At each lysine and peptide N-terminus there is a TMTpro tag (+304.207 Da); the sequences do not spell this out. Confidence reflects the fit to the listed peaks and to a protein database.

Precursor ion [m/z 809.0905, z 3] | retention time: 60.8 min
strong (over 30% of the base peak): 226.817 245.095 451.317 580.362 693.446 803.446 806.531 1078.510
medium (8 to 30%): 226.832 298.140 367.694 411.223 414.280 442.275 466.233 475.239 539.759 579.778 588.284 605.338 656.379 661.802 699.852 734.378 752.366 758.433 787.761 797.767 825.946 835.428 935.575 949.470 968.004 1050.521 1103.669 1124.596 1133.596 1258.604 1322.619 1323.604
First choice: HYETNEPM[Oxidation]PAELIEK (99%)
Modifications: oxidation on M8; Theoretical neutral mass: 2424.2492 Da; Mass error: +0.2 ppm; Explained intensity: 66%; Cleavages seen: 13 of 14; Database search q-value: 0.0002; Taxon: Bdellovibrio bacteriovorus; Observed mass: 2424.250 Da
Annotation: 245.10 int. PM[Oxidation]; 298.14 int. PAE; 367.69 b3^2; 411.22 int. PAEL; 414.28 a1; 442.28 b1; 451.32 y1; 466.23 b5-18^2; 475.24 b5^2; 539.76 b6^2; 579.78 b7-17^2; 580.36 y2; 588.28 b7^2; 605.34 b2; 661.80 b8^2; 693.45 y3; 734.38 b3; 787.76 p-64^3; 806.53 y4; 835.43 b4; 935.58 y5; 949.47 b5; 1050.52 a6; 1078.51 b6; 1103.67 y7; 1258.60 b8-64

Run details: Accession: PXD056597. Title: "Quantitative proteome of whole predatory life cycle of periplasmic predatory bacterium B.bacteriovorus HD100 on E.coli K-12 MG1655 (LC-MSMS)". The sample was taken from Bdellovibrio bacteriovorus HD100. Sample details: strain: HD100 and K-12 MG1655; material: cell pellet; genotype: wild type; medium: Ca/HEPES buffer. Digestion: trypsin. What were the spectra measured on? Orbitrap Fusion Lumos.